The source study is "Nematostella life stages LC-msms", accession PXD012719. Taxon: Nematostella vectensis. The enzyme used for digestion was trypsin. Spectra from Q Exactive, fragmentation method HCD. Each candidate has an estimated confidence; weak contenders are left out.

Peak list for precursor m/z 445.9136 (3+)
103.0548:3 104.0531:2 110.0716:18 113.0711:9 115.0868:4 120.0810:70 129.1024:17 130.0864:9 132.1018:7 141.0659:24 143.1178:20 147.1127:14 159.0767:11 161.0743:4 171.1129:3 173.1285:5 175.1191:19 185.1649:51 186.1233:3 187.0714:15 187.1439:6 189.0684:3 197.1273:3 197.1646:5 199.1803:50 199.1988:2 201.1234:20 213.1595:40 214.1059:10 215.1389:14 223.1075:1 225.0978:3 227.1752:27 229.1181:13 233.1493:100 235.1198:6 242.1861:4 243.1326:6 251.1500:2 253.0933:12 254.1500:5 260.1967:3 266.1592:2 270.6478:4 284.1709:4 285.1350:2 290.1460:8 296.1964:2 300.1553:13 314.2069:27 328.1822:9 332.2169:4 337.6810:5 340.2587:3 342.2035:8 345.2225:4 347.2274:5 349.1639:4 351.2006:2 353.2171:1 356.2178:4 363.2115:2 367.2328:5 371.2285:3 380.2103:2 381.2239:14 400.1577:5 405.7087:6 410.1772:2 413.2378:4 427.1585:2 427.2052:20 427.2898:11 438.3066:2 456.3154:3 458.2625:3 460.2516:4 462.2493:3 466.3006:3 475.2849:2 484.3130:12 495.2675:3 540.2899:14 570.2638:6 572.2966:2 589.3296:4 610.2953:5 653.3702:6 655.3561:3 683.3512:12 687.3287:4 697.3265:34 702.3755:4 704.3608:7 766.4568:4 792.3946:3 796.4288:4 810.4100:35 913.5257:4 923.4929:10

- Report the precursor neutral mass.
  Result 1334.719 Da; calc: (m/z − 1.00728) × 3.

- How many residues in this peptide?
  It contains 11 residues.

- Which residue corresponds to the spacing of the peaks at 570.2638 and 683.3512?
  Between the peaks lies a gap of 113.0874, matching leucine or isoleucine (L/I), for which the residue mass is 113.0841.

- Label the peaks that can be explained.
  y1 = 175.1191 | y2 = 290.1460 | y3 = 427.2052 | y3^2 = 214.1059 | y4 = 540.2899 | y4^2 = 270.6478 | y5 = 653.3702 | y6 = 766.4568 | y7 = 913.5257 | b2 = 171.1129 | b5 = 570.2638 | b6 = 683.3512 | b7 = 796.4288 | y3-17 = 410.1772 | b10-18^2 = 572.2966 | a2 = 143.1178 | a6 = 655.3561 | internal III = 340.2587 | immonium H = 110.0716 | immonium F = 120.0810

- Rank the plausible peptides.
  GLDHFIIIHDR
Match confidence: 90%
Could also be: none

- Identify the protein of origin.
  Agmatine deiminase (NEMVEDRAFT_v1g201408, A7RSD4), residues 48 to 58.

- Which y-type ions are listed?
  y1, y2, y3, y4, y5, y6 and y7.

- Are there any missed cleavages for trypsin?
  None.

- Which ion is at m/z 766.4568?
  That's y6 at m/z 766.4568, in other words the last 6 residues (IIIHDR), charge 1+.